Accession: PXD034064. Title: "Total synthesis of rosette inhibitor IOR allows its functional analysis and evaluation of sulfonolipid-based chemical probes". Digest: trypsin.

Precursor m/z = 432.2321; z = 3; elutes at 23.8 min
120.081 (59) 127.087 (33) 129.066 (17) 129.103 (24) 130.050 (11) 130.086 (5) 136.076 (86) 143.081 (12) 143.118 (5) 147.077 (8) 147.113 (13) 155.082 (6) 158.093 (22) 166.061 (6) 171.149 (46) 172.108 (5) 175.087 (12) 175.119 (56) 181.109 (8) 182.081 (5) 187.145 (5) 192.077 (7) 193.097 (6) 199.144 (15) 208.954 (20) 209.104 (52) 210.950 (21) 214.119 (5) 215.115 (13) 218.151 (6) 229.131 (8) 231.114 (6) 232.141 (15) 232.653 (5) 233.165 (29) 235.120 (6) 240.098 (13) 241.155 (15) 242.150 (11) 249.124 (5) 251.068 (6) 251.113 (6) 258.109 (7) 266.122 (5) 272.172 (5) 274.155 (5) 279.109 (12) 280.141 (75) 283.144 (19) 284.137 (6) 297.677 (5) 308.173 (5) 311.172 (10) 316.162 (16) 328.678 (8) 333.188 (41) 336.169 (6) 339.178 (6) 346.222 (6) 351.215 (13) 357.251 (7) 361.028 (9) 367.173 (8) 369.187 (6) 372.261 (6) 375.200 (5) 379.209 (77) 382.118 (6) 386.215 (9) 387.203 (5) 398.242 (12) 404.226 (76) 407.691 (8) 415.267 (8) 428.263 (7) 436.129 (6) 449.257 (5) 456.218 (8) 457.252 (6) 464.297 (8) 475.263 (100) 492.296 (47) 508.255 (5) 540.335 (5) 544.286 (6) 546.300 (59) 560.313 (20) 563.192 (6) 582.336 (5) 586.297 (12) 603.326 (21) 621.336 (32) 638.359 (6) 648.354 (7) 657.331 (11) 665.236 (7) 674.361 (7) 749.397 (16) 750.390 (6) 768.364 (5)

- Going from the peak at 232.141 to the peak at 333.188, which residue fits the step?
  Gap of 101.047 observed, consistent with residue mass 101.048 for threonine (T).

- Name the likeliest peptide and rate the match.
  AHAVIEQAAATGR (99%)

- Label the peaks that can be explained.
  143.081 AA internal; 158.093 y1-NH3; 175.119 y1; 181.109 a2; 209.104 b2; 214.119 AAA internal; 215.115 y2-NH3; 229.131 y5-H2O^2; 232.141 y2; 240.098 EQ-H2O internal; 258.109 EQ internal; 280.141 b3; 308.173 HAV internal; 311.172 b6^2; 316.162 y3-NH3; 328.678 y7-H2O^2; 333.188 y3; 351.215 a4; 375.200 b7^2; 379.209 b4; 386.215 y4-H2O; 387.203 y4-NH3; 404.226 y4; 457.252 y5-H2O; 464.297 a5; 475.263 y5; 492.296 b5; 546.300 y6; 603.326 b6-H2O; 621.336 b6; 657.331 y7-NH3; 674.361 y7; 749.397 b7

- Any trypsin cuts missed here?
  Count: 0.

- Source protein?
  Poly A polymerase head domain-containing protein (PTSG_07347, F2UJ56, Salpingoeca rosetta), residues 5 to 17.

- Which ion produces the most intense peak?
  The annotation at m/z 475.263 is y5, which stands for the last 5 residues (AATGR), charge 1+.